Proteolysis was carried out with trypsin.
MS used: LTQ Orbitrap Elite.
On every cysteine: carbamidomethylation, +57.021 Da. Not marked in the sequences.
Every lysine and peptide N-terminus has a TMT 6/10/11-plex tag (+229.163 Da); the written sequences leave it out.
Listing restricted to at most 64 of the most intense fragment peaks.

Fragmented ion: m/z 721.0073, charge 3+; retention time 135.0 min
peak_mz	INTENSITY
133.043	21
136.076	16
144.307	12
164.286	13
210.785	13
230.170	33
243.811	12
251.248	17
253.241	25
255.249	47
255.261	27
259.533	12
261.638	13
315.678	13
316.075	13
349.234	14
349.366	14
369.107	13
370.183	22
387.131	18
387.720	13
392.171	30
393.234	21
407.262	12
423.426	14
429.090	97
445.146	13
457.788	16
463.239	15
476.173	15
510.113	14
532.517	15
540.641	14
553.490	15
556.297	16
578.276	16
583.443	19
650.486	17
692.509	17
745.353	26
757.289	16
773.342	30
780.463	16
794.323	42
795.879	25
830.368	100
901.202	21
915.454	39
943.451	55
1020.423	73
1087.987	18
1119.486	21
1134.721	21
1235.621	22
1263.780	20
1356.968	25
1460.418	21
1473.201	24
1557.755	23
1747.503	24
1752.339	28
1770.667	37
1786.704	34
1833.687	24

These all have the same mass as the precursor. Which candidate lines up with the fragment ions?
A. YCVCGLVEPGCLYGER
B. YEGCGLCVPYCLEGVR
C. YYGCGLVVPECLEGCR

The answer is C, YYGCGLVVPECLEGCR. The matched b and y ions number 1 for A, 1 for B and 9 for C.

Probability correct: 0.99
Peak annotations: b(5) 830.368 | y(8) 1020.423 | b(6) 943.451 | y(6) 794.323 | a(6) 915.454 | cleaved tag 230.170 | b(4) 773.342 | y(3) 392.171 | a(4) 745.353 | b(1) 393.234 | y(9) 1119.486 | imm C(cam) 133.043 | int(PEC) 387.131 | b(2) 556.297 | imm Y 136.076